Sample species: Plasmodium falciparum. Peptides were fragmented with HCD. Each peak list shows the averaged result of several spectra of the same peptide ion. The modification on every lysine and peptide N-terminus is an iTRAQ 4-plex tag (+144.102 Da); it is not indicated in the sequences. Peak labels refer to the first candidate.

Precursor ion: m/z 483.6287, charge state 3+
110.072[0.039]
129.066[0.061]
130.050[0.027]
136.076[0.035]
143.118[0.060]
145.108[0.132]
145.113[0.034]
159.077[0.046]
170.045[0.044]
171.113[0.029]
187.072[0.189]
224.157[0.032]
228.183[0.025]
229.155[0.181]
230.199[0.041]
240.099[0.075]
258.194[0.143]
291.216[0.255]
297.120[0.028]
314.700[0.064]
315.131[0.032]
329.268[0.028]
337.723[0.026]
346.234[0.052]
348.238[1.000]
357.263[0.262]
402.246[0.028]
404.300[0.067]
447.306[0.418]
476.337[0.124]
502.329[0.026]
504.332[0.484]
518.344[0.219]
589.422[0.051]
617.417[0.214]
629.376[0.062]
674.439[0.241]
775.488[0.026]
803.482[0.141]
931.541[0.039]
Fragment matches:
291.216 y1 +K
348.238 y2 +G
447.306 y3 +V
224.157 y3^2+
518.344 y4 +A
258.194 b1 +L
357.263 b2 +V
504.332 b3 +F
617.417 b4 +L
674.439 b5 +G
803.482 b6 +E
931.541 b7 +Q
629.376 y5-NH3
230.199 a1
329.268 a2
476.337 a3
589.422 a4
775.488 a6
143.118 internal LG-CO
159.077 internal GE-CO
171.113 internal LG
187.072 internal GE
297.120 internal GEQ-H2O
315.131 internal GEQ
145.108 tag ion
Likeliest peptide: LVFLGEQAVGK (0.99)
Modified residues: only the fixed ones
Monoisotopic mass: 1447.8642 Da
Intensity explained: 85%
Cleavages seen: 10 of 10
Residues whose order the peaks leave open: none